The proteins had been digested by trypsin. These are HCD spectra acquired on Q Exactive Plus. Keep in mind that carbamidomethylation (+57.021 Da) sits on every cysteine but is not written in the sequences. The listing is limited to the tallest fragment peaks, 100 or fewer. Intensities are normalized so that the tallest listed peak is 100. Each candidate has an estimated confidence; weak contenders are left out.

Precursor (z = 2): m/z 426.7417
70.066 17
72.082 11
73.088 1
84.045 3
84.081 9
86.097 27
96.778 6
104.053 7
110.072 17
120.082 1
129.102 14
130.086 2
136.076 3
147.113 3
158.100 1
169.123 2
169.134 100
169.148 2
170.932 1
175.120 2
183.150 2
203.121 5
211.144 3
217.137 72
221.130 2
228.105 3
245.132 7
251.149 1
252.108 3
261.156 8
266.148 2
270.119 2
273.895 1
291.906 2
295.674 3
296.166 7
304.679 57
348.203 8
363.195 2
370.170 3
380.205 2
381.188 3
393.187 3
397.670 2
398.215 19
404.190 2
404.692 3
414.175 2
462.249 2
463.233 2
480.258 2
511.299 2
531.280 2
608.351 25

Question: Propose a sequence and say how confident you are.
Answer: LMPLHNK [confident]

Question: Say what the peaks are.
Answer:
immonium P 70.066
immonium K-NH3 84.081
immonium L/I 86.097
immonium M 104.053
immonium H 110.072
y1-H2O 129.102
y1-NH3 130.086
y1 147.113
internal PL-CO 183.150
internal PL 211.144
a2 217.137
b2 245.132
internal LH 251.149
internal HN 252.108
y2 261.156
y5-NH3²⁺ 296.166
y5²⁺ 304.679
internal PLH 348.203
y3-H2O 380.205
y3-NH3 381.188
y3 398.215
internal PLHN 462.249
y4 511.299
y5 608.351

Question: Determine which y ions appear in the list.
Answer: y1, y2, y3, y4 and y5.

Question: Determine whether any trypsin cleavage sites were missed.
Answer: No site was missed.

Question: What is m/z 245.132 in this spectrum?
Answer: The signal at m/z 245.132 is annotated b2: the first 2 residues (LM), charge 1+.